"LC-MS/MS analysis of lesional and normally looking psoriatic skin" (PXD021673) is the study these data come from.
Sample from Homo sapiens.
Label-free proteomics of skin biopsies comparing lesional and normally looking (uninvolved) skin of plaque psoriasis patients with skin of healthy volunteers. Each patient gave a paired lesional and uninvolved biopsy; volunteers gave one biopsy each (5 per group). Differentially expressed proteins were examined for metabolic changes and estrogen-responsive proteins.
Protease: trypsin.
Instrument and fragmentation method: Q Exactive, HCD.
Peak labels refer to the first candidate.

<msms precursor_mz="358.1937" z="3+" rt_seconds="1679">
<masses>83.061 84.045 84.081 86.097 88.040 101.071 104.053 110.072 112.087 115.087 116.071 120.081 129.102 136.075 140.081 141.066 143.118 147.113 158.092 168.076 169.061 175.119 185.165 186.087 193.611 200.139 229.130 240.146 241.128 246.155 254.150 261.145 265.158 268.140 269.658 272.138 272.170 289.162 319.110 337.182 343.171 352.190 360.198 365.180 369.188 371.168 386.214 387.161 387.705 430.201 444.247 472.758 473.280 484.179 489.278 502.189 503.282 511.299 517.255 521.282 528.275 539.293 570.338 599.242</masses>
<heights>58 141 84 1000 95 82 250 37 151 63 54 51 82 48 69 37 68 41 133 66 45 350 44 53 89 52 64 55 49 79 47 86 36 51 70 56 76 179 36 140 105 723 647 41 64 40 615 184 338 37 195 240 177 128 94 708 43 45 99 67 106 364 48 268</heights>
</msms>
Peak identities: y1 175.119; y3 289.162; y4 386.214; y4^2+ 193.611; y5 517.255; y6^2+ 337.182; y7^2+ 387.705; y8^2+ 444.247; y9^2+ 472.758; b2 186.087; y3-NH3 272.138; y4-NH3 369.188; b2-H2O 168.076; b2-NH3 169.061; b5-NH3 539.293; b5-H2O^2+ 269.658; a1 101.071; a2 158.092; prec-H2O^3+ 352.190; imm. Q-NH3 84.045; imm. L/I 86.097; imm. M 104.053; imm. R-NH3 112.087
Call: QGLTRMPGGR
Est. probability: 0.99
Molecular formula: C43H77N17O13S; Calculated mass: 1071.5607 Da; Precursor error: -1.4 ppm; Backbone bonds with an ion: 8 of 9; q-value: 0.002; Protein match: Collagen alpha-1(VI) chain (COL6A1, P12109); Position in protein: 101-110; Protein's organism: Homo sapiens; Precursor neutral mass: 1071.559 Da